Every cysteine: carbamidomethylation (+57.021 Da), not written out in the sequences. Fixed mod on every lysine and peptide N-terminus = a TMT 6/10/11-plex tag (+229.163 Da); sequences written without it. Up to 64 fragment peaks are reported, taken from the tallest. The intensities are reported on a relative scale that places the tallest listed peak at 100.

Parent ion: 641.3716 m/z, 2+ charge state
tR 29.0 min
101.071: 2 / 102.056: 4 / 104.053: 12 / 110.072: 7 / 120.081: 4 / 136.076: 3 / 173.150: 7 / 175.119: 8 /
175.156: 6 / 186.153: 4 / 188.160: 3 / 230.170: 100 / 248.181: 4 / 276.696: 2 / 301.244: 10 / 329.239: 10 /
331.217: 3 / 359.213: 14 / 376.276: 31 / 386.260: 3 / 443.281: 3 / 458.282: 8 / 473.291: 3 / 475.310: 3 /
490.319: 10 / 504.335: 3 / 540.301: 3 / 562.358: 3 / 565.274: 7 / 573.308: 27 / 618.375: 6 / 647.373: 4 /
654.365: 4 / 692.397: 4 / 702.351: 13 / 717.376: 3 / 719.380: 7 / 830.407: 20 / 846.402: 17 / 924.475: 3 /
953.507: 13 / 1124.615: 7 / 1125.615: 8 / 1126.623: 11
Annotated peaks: [(376.276, "y1"), (504.335, "y2"), (692.397, "y4"), (953.507, "y7"), (329.239, "b1"), (386.260, "b2"), (443.281, "b3"), (647.373, "b5"), (301.244, "a1"), (101.071, "Imm-Q"), (104.053, "Imm-M"), (120.081, "Imm-F"), (230.170, "cleaved tag")]
Call: VGGFGMQK
P(correct): 99%
Formula: C52[13C]8H98N12[15N]2O14S; Theoretical neutral mass: 1280.7317 Da; Error: -2.4 ppm; Matched intensity: 47%; Cleavages seen: 7 of 7; Protein match: THO complex subunit 4 (alyref, A7MBY2); Residues: 227-234; Residues whose order the peaks leave open: none
Likely interfering peptide: EVDEQM[Oxidation]LNVQNK [z=3] - b2 458.282, y2 490.319, b3 573.308, y3 618.375, b4 702.351, b5 830.407

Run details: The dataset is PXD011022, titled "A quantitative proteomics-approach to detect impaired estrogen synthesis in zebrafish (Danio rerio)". Sample from Danio rerio. Sample details: material: testis; time: 21 days exposure. Protein cleavage by trypsin. Data acquired on Q Exactive.